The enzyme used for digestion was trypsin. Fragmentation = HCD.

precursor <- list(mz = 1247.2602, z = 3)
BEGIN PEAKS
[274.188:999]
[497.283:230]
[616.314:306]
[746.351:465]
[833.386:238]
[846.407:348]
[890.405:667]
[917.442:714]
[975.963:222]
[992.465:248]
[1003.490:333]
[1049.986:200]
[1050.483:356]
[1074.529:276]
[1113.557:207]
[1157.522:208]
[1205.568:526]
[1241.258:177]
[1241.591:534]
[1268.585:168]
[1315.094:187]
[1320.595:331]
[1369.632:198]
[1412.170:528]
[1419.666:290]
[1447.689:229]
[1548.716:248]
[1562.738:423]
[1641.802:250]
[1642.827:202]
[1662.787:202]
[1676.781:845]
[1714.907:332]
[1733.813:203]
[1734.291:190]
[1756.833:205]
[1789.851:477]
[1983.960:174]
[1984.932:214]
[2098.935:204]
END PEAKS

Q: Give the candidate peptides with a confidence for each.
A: KEMQVTEAPVTQEAVN(+0.98)GHGALEVDMALGSPEMDVR, probability 98%

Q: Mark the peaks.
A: y(2) = 274.188; b(8) = 917.442; y(8) = 890.405; parent-NH3+++ = 1241.591; y(27)++ = 1412.170; y(11) = 1205.568; y(17) = 1789.851; y(6) = 746.351; y(30)++ = 1562.738; y(20)++ M+1 = 1050.483; b(7) = 846.407; y(9) = 1003.490; y(12) = 1320.595; b(5) = 616.314; y(13) = 1419.666; y(10) = 1074.529; b(15) = 1641.802; y(19)++ = 992.465; y(14) = 1548.716; y(7) = 833.386; y(28)++ = 1447.689; b(18)++ = 975.963; b(10) = 1113.557; b(16) = 1756.833; b(33)++ = 1733.813; y(20)++ = 1049.986; parent-H2O+++ = 1241.258